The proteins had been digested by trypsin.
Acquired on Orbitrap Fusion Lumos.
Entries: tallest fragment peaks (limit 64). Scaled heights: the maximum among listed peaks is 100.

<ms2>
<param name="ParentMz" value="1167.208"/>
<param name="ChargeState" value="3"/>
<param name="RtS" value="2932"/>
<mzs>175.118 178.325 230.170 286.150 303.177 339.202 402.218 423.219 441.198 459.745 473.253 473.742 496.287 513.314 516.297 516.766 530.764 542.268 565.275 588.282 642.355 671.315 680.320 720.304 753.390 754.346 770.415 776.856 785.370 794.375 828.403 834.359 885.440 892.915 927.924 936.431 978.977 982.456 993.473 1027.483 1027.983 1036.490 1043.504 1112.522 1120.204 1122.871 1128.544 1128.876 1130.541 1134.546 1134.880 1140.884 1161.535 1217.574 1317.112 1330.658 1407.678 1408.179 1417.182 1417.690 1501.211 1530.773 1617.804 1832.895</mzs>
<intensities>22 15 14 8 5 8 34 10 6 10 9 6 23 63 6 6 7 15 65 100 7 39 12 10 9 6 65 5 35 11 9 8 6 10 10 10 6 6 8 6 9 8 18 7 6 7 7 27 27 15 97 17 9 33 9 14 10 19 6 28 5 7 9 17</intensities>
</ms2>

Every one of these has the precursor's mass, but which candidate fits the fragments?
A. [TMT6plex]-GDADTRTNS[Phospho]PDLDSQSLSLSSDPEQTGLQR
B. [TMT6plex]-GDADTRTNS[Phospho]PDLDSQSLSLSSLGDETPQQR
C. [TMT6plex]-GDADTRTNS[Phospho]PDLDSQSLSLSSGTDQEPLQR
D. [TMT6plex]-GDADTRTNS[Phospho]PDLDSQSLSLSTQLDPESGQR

Answer: C
b and y ion matches: 19 for A, 19 for B, 22 for C and 18 for D.

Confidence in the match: 99%
Assigned peaks: 175.118 [y1+] | 230.170 [intact tag] | 286.150 [y2-NH3+] | 303.177 [y2+] | 339.202 [internal-PLQ] | 402.218 [b2+] | 423.219 [b6++] | 441.198 [internal-PDLD] | 473.253 [b3+] | 473.742 [b7++] | 496.287 [y4-NH3+] | 513.314 [y4+] | 530.764 [b8++] | 565.275 [b9-H3PO4++] | 588.282 [b4+] | 642.355 [y5+] | 671.315 [b5-H2O+] | 720.304 [b11++] | 753.390 [y6-NH3+] | 770.415 [y6+] | 785.370 [b13-H3PO4++] | 828.403 [b6-NH3+] | 834.359 [b13++] | 885.440 [y7+] | 892.915 [b15-H3PO4++] | 936.431 [b16-H3PO4++] | 1036.490 [b18-H3PO4++] | 1043.504 [y9+] | 1112.522 [y10-H2O+] | 1128.544 [y21-NH3++] | 1130.541 [y10+] | 1134.546 [prec-H3PO4+++] | 1161.535 [prec-NH3+++] | 1217.574 [y11+] | 1330.658 [y12+] | 1407.678 [y26-H3PO4++] | 1408.179 [y26-H3PO4++ isotope] | 1417.690 [y13+] | 1530.773 [y14+] | 1617.804 [y15+] | 1832.895 [y17+]